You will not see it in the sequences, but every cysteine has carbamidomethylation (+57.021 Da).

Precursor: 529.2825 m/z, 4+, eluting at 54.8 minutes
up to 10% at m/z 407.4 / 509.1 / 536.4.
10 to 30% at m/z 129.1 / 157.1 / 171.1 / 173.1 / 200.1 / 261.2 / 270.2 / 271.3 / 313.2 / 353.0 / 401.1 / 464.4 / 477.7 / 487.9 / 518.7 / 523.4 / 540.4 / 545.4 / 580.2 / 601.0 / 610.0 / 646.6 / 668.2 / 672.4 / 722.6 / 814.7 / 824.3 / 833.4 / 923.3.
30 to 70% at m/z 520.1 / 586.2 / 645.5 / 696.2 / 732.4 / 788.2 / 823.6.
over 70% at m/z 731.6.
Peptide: VGLAQAIATAEGKAEGEEKGGK
Confidence: 99%
Chemical formula: C89H152N26O33
Calculated monoisotopic mass: 2113.1015 Da
Share of listed intensity explained: 61%
Backbone bonds with an ion: 12 of 21
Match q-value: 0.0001
Peak assignments: 731.6 [y15^2+]; 696.2 [y14^2+]; 645.5 [y13^2+]; 823.6 [y17^2+]; 788.2 [y16^2+]; 722.6 [y15-H2O^2+]; 545.4 [y11^2+]; 540.4 [b6]; 523.4 [b6-NH3]; 353.0 [y7^2+]; 157.1 [b2]; 610.0 [y12^2+]; 270.2 [b3]; 923.3 [y19^2+]; 129.1 [a2 or y1-H2O]; 464.4 [y14^3+]; 261.2 [y3]; 601.0 [y12-H2O^2+]; 833.4 [y8]; 536.4 [y11-H2O^2+]

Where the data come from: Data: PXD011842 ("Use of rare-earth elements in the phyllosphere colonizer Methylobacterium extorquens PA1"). Sample source (organism): Methylorubrum extorquens PA1. The sample: strain: PA1; material: bacterial cells; setting: in planta (Arabidopsis thaliana phyllosphere). Digested with trypsin. The fragmentation method was HCD, and the measurements were made on Orbitrap Fusion. Fragment m/z values are accurate only to about 0.5.